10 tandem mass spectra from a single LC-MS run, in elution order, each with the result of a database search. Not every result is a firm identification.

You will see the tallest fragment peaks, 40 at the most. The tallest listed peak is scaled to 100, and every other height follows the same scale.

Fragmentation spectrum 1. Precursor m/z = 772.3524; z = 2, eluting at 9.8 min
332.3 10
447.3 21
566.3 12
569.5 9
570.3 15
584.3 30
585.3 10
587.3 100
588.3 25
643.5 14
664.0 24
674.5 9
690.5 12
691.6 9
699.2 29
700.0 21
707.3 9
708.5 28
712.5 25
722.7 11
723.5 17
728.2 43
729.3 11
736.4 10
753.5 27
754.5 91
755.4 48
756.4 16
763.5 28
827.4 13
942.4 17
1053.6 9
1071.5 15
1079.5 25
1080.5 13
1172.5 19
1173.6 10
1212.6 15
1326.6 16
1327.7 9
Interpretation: SGNLTEDDKHN(+0.98)NAK [probable]; or SGNLTEDDKHNN(+0.98)AK [unlikely]
The site of the modification is ambiguous.
Fragment assignments under the best match:
332.3 10 y3
447.3 21 y4
566.3 12 y5-18
569.5 9 unknown
570.3 15 unknown
584.3 30 y5
585.3 10 unknown
587.3 100 unknown
588.3 25 unknown
643.5 14 y11(2+)
664.0 24 b12(2+)
674.5 9 unknown
690.5 12 unknown
691.6 9 unknown
699.2 29 unknown
700.0 21 unknown
707.3 9 unknown
708.5 28 unknown
712.5 25 y6
722.7 11 unknown
723.5 17 unknown
728.2 43 unknown
729.3 11 unknown
736.4 10 unknown
753.5 27 unknown
754.5 91 unknown
755.4 48 unknown
756.4 16 unknown
763.5 28 precursor-18(2+)
827.4 13 y7
942.4 17 y8 or b9-18
1053.6 9 unknown
1071.5 15 y9
1079.5 25 b10-18
1080.5 13 b10-18+i
1172.5 19 y10
1173.6 10 y10+i
1212.6 15 b11
1326.6 16 b12
1327.7 9 b12+i

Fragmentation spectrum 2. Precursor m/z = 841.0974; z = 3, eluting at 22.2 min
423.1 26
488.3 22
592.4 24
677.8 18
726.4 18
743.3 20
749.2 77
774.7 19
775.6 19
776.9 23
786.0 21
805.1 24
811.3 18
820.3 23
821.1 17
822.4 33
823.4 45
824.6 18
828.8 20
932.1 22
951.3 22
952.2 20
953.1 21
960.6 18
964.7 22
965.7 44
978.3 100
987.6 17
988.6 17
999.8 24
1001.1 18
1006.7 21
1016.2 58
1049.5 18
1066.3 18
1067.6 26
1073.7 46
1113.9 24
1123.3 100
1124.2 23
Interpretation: YIVN(+0.98)GSHEANKLQDMLDGFIKK [probable]; or YIVNGSHEAN(+0.98)KLQDMLDGFIKK [unlikely]
The site of the modification is ambiguous.
Fragment assignments under the best match:
423.1 26 unknown
488.3 22 unknown
592.4 24 y5
677.8 18 y18(3+)
726.4 18 unknown
743.3 20 unknown
749.2 77 y20(3+)
774.7 19 unknown
775.6 19 unknown
776.9 23 b14-18(2+)
786.0 21 b14(2+)
805.1 24 unknown
811.3 18 y14(2+)
820.3 23 y7
821.1 17 unknown
822.4 33 unknown
823.4 45 unknown
824.6 18 unknown
828.8 20 unknown
932.1 22 unknown
951.3 22 y8
952.2 20 unknown
953.1 21 unknown
960.6 18 unknown
964.7 22 unknown
965.7 44 b17(2+)
978.3 100 unknown
987.6 17 y17(2+)
988.6 17 unknown
999.8 24 unknown
1001.1 18 unknown
1006.7 21 unknown
1016.2 58 y18(2+)
1049.5 18 unknown
1066.3 18 y9
1067.6 26 b19(2+)
1073.7 46 y19(2+)
1113.9 24 unknown
1123.3 100 y20(2+)
1124.2 23 unknown

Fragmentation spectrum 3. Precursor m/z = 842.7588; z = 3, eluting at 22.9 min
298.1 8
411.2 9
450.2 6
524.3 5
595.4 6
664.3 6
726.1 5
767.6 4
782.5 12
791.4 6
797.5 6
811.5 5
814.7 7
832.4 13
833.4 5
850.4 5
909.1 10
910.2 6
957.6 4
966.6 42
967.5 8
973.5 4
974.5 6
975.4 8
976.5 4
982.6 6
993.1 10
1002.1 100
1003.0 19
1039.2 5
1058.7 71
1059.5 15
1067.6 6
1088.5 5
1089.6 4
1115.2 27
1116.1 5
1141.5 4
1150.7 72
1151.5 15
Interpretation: LIALLANGEFHSGEQ(-17.03)LGETLGMSR [possible]; or LIALLAN(-17.03)GEFHSGEQLGETLGMSR [unlikely]
The site of the modification is ambiguous.
Fragment assignments under the best match:
298.1 8 b3
411.2 9 b4
450.2 6 y4
524.3 5 b5
595.4 6 b6
664.3 6 y6
726.1 5 unknown
767.6 4 unknown
782.5 12 b15(2+)
791.4 6 unknown
797.5 6 unknown
811.5 5 unknown
814.7 7 unknown
832.4 13 y8-18
833.4 5 unknown
850.4 5 y8
909.1 10 y17(2+)
910.2 6 unknown
957.6 4 unknown
966.6 42 y18(2+)
967.5 8 unknown
973.5 4 b19-18(2+)
974.5 6 unknown
975.4 8 unknown
976.5 4 unknown
982.6 6 b19(2+)
993.1 10 y19-18(2+)
1002.1 100 y19(2+)
1003.0 19 unknown
1039.2 5 b20(2+)
1058.7 71 y20(2+)
1059.5 15 unknown
1067.6 6 b21(2+)
1088.5 5 unknown
1089.6 4 unknown
1115.2 27 y21(2+)
1116.1 5 unknown
1141.5 4 y22-18(2+)
1150.7 72 y22(2+)
1151.5 15 unknown

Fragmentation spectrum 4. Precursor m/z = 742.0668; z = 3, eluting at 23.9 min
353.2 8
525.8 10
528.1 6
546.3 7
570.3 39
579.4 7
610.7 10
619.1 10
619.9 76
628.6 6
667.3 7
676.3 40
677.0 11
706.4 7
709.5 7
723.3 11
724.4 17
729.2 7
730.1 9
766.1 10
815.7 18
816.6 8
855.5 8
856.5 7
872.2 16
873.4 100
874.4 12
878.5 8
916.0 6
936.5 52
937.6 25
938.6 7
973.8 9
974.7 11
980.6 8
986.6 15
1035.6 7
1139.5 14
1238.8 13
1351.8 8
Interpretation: QILGQLDGGSVAVLPVIDSTNQ [possible]
Fragment assignments:
353.2 8 unknown
525.8 10 b11-18(2+)
528.1 6 unknown
546.3 7 y5-18
570.3 39 b12(2+)
579.4 7 unknown
610.7 10 b13-18(2+)
619.1 10 unknown
619.9 76 b13(2+)
628.6 6 unknown
667.3 7 b14-18(2+)
676.3 40 b14(2+)
677.0 11 unknown
706.4 7 unknown
709.5 7 unknown
723.3 11 unknown
724.4 17 unknown
729.2 7 unknown
730.1 9 unknown
766.1 10 unknown
815.7 18 unknown
816.6 8 unknown
855.5 8 y8-18
856.5 7 unknown
872.2 16 unknown
873.4 100 y8
874.4 12 y8+i
878.5 8 unknown
916.0 6 unknown
936.5 52 unknown
937.6 25 unknown
938.6 7 unknown
973.8 9 b20-18(2+)
974.7 11 unknown
980.6 8 unknown
986.6 15 y9
1035.6 7 unknown
1139.5 14 b12
1238.8 13 b13
1351.8 8 b14

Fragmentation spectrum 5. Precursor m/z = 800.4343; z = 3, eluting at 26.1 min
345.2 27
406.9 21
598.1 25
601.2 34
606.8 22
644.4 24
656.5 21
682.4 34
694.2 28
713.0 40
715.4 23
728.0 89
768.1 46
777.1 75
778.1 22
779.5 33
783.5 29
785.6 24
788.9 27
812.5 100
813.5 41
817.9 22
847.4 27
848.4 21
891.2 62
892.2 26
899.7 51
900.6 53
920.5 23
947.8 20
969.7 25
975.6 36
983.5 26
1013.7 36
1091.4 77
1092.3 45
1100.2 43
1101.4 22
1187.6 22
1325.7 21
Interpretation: SIDN(+0.98)GIFVQLVQANSPASLVGLR [confident]
Fragment assignments:
345.2 27 y3
406.9 21 y8(2+)
598.1 25 y12-18(2+)
601.2 34 b6
606.8 22 y12(2+)
644.4 24 y6
656.5 21 y13(2+)
682.4 34 unknown
694.2 28 b13(2+)
713.0 40 y14(2+)
715.4 23 y7
728.0 89 unknown
768.1 46 unknown
777.1 75 y15(2+)
778.1 22 unknown
779.5 33 unknown
783.5 29 unknown
785.6 24 b15-18(2+)
788.9 27 unknown
812.5 100 y8
813.5 41 y8+i
817.9 22 y16-17(2+) or y16-18(2+)
847.4 27 b8
848.4 21 unknown
891.2 62 unknown
892.2 26 unknown
899.7 51 y9
900.6 53 unknown
920.5 23 unknown
947.8 20 unknown
969.7 25 b19-18(2+)
975.6 36 b9
983.5 26 unknown
1013.7 36 y10
1091.4 77 unknown
1092.3 45 unknown
1100.2 43 y21(2+)
1101.4 22 unknown
1187.6 22 b11
1325.7 21 unknown

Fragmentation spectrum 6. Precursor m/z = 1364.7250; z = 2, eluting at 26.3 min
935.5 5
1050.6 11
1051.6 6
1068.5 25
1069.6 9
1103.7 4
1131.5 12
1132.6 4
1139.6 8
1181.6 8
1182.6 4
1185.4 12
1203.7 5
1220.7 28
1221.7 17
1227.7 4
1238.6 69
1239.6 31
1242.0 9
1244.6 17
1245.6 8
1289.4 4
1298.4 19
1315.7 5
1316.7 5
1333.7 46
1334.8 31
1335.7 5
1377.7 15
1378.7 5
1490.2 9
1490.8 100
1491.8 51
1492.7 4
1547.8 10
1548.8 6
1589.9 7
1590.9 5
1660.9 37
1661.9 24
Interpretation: QILGQLDGGSVAVLPVIDSTNQYLLD [possible]
Fragment assignments:
935.5 5 y8-18
1050.6 11 b11-18
1051.6 6 unknown
1068.5 25 y9 or b11
1069.6 9 unknown
1103.7 4 unknown
1131.5 12 unknown
1132.6 4 unknown
1139.6 8 b12
1181.6 8 y10
1182.6 4 y10+i
1185.4 12 unknown
1203.7 5 unknown
1220.7 28 b13-18
1221.7 17 b13-18+i
1227.7 4 unknown
1238.6 69 b13
1239.6 31 b13+i
1242.0 9 unknown
1244.6 17 unknown
1245.6 8 unknown
1289.4 4 unknown
1298.4 19 unknown
1315.7 5 unknown
1316.7 5 unknown
1333.7 46 b14-18
1334.8 31 b14-18+i
1335.7 5 unknown
1377.7 15 y12
1378.7 5 y12+i
1490.2 9 unknown
1490.8 100 y13
1491.8 51 y13+i
1492.7 4 unknown
1547.8 10 b16
1548.8 6 b16+i
1589.9 7 y14
1590.9 5 y14+i
1660.9 37 y15
1661.9 24 y15+i

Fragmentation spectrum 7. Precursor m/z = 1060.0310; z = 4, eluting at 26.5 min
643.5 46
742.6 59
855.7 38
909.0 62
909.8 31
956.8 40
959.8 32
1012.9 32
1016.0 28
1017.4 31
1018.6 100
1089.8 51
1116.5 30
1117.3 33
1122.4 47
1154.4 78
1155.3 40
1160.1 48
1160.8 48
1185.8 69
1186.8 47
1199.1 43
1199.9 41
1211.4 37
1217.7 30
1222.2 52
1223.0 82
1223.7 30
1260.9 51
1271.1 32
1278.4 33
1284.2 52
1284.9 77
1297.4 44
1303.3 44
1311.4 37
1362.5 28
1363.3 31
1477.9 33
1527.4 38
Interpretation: AIQAYGM(+15.99)KPHDIFEANDLFEN(+0.98)GNMTQVQTTLVALAGLAK [unlikely]; or AIQAYGM(+15.99)KPHDIFEAN(+0.98)DLFENGNMTQVQTTLVALAGLAK [unlikely]; or AIQAYGM(+15.99)KPHDIFEANDLFENGNMTQVQTTLVALAGLAK picked at isotope +1 [unlikely]; or AIQAYGM(+15.99)KPHDIFEANDLFENGN(+0.98)MTQVQTTLVALAGLAK [unlikely]
Fragment assignments under the best match:
643.5 46 y7
742.6 59 y8
855.7 38 y9
909.0 62 unknown
909.8 31 unknown
956.8 40 y10
959.8 32 b17(2+)
1012.9 32 unknown
1016.0 28 b18(2+)
1017.4 31 unknown
1018.6 100 b27(3+)
1089.8 51 b19(2+)
1116.5 30 unknown
1117.3 33 unknown
1122.4 47 unknown
1154.4 78 b20(2+)
1155.3 40 unknown
1160.1 48 unknown
1160.8 48 y22(2+)
1185.8 69 y12
1186.8 47 y12+i
1199.1 43 unknown
1199.9 41 unknown
1211.4 37 unknown
1217.7 30 unknown
1222.2 52 unknown
1223.0 82 b33(3+)
1223.7 30 unknown
1260.9 51 unknown
1271.1 32 unknown
1278.4 33 unknown
1284.2 52 unknown
1284.9 77 y13
1297.4 44 b23(2+)
1303.3 44 unknown
1311.4 37 unknown
1362.5 28 b24(2+)
1363.3 31 unknown
1477.9 33 unknown
1527.4 38 unknown

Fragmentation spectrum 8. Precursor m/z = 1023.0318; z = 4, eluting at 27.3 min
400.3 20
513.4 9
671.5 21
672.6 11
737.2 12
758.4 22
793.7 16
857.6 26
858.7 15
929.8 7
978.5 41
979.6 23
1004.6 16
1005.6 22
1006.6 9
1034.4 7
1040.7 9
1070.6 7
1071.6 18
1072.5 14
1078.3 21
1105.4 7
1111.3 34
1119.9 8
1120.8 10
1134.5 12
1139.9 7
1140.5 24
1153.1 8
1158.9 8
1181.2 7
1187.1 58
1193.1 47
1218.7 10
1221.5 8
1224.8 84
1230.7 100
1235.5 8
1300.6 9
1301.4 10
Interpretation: RHEGLPGLAVQWGAIGDVGILVETMSTN(+0.98)DTIVSGTLPQR [possible]; or RHEGLPGLAVQWGAIGDVGILVETMSTNDTIVSGTLPQR picked at isotope +1 [unlikely]; or RHEGLPGLAVQ(+0.98)WGAIGDVGILVETMSTNDTIVSGTLPQR [unlikely]
Fragment assignments under the best match:
400.3 20 y3
513.4 9 y4
671.5 21 y6
672.6 11 y6+i
737.2 12 b14(2+)
758.4 22 y7
793.7 16 b15(2+)
857.6 26 y8
858.7 15 y8+i
929.8 7 unknown
978.5 41 unknown
979.6 23 unknown
1004.6 16 unknown
1005.6 22 unknown
1006.6 9 unknown
1034.4 7 unknown
1040.7 9 b30(3+)
1070.6 7 b21(2+)
1071.6 18 y10
1072.5 14 y10+i
1078.3 21 unknown
1105.4 7 unknown
1111.3 34 b22-18(2+) or b32(3+)
1119.9 8 unknown
1120.8 10 unknown
1134.5 12 unknown
1139.9 7 unknown
1140.5 24 unknown
1153.1 8 unknown
1158.9 8 b11
1181.2 7 unknown
1187.1 58 y11 or b35-18(3+)
1193.1 47 b35(3+)
1218.7 10 unknown
1221.5 8 unknown
1224.8 84 unknown
1230.7 100 b36(3+)
1235.5 8 b24(2+)
1300.6 9 unknown
1301.4 10 unknown

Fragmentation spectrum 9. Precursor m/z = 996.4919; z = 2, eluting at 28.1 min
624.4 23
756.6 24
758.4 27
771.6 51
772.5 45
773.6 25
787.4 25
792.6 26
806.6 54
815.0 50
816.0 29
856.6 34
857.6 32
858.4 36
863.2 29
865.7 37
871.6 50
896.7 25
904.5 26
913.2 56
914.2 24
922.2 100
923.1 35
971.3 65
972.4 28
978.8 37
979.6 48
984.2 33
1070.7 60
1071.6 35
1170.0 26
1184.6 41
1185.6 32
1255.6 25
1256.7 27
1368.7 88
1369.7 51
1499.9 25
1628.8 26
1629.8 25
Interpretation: ALKNN(+0.98)SNDIVNAIMELTM [unlikely]; or ALKN(+0.98)NSNDIVNAIMELTM [unlikely]; or ALKNNSN(+0.98)DIVNAIMELTM [unlikely]
The site of the modification is ambiguous.
Fragment assignments under the best match:
624.4 23 y5
756.6 24 unknown
758.4 27 unknown
771.6 51 unknown
772.5 45 unknown
773.6 25 unknown
787.4 25 unknown
792.6 26 unknown
806.6 54 unknown
815.0 50 b15(2+)
816.0 29 unknown
856.6 34 unknown
857.6 32 unknown
858.4 36 b8
863.2 29 unknown
865.7 37 unknown
871.6 50 b16(2+)
896.7 25 unknown
904.5 26 y16(2+) or y8-18
913.2 56 unknown
914.2 24 unknown
922.2 100 b17(2+) or y8
923.1 35 unknown
971.3 65 b9
972.4 28 b9+i
978.8 37 unknown
979.6 48 unknown
984.2 33 unknown
1070.7 60 b10
1071.6 35 b10+i
1170.0 26 unknown
1184.6 41 b11
1185.6 32 b11+i
1255.6 25 b12
1256.7 27 unknown
1368.7 88 b13
1369.7 51 b13+i
1499.9 25 b14
1628.8 26 b15
1629.8 25 b15+i

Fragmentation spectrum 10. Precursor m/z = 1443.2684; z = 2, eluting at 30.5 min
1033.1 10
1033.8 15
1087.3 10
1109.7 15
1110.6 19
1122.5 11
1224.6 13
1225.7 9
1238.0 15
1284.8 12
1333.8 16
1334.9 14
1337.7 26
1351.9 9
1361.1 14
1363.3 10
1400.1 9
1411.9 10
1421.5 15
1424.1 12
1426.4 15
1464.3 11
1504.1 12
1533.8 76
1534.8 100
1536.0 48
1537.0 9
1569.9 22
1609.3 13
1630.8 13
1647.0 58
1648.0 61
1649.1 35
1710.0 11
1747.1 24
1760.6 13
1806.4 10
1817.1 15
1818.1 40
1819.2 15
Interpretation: QILGQLDGGSVAVLPVIDSTN(+0.98)QYLLDR [unlikely]; or QILGQLDGGSVAVLPVIDSTNQ(+0.98)YLLDR [unlikely]
The site of the modification is ambiguous.
Fragment assignments under the best match:
1033.1 10 unknown
1033.8 15 unknown
1087.3 10 unknown
1109.7 15 unknown
1110.6 19 y9
1122.5 11 unknown
1224.6 13 unknown
1225.7 9 unknown
1238.0 15 y23(2+)
1284.8 12 unknown
1333.8 16 b14-18
1334.9 14 unknown
1337.7 26 unknown
1351.9 9 b14
1361.1 14 unknown
1363.3 10 unknown
1400.1 9 unknown
1411.9 10 unknown
1421.5 15 unknown
1424.1 12 unknown
1426.4 15 unknown
1464.3 11 unknown
1504.1 12 unknown
1533.8 76 unknown
1534.8 100 y13
1536.0 48 y13+i
1537.0 9 unknown
1569.9 22 unknown
1609.3 13 unknown
1630.8 13 y14-17
1647.0 58 unknown
1648.0 61 y14
1649.1 35 y14+i
1710.0 11 unknown
1747.1 24 y15
1760.6 13 unknown
1806.4 10 unknown
1817.1 15 unknown
1818.1 40 y16
1819.2 15 y16+i

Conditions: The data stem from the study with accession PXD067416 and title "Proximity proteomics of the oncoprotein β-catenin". Species: Homo sapiens. Conditions of this sample: strain: HEK293T; material: cells, streptavidin pull-down of biotinylated proteins; treatment: biotin; dose: 50 µM biotin; time: 18 h biotin labelling; medium: DMEM with 10% fetal bovine serum. The enzyme used for digestion was trypsin. For these measurements the instrument was LTQ Orbitrap Velos and fragmentation was done by CID. The fragment scans are low resolution (about ±0.5 m/z).